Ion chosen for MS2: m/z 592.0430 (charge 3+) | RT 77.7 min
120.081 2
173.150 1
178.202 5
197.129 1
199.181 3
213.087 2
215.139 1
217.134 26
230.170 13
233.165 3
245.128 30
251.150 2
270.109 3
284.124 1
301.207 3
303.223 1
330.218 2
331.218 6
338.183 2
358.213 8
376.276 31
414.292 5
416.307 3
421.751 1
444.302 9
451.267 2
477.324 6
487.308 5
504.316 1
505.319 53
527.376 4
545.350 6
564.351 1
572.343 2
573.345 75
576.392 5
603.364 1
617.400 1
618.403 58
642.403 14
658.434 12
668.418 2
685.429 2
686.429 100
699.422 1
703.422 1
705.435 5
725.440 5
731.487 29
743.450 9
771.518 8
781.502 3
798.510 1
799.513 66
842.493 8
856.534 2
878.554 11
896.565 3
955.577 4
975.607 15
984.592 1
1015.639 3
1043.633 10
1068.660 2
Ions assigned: 376.276 (y1), 505.319 (y2), 618.403 (y3), 731.487 (y4), 878.554 (y5), 975.607 (y6), 331.218 (b1), 444.302 (b2), 573.345 (b3), 686.429 (b4), 799.513 (b5), 896.565 (b6), 1043.633 (b7), 487.308 (y2-H2O), 668.418 (b4-H2O), 781.502 (b5-H2O), 303.223 (a1), 416.307 (a2), 545.350 (a3), 658.434 (a4), 771.518 (a5), 1015.639 (a7), 217.134 (internal PF-CO), 245.128 (internal PF), 358.213 (internal IPF), 120.081 (immonium F), 230.170 (whole tag)
First choice: [TMT6plex]-TIELIPFIIEK[TMT6plex]
Match confidence: 0.99
Mods: a TMT 6/10/11-plex tag on the N-terminus and a TMT 6/10/11-plex tag on K11
Elemental formula: C80[13C]8H146N14[15N]2O21
Intensity explained: 83%
Bond coverage: 10 of 10

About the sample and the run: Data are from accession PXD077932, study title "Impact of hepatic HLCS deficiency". Sample organism: Mus musculus. Sample conditions: run type: fraction series; material: liver; genotype: Hlcs floxed; time: 24 h fasted; tmt mix: eGFP-injected control and iCre-injected Hlcs liver knockout; fraction: 12. Enzyme: trypsin. For these measurements the instrument was Orbitrap Fusion Lumos and fragmentation was done by HCD.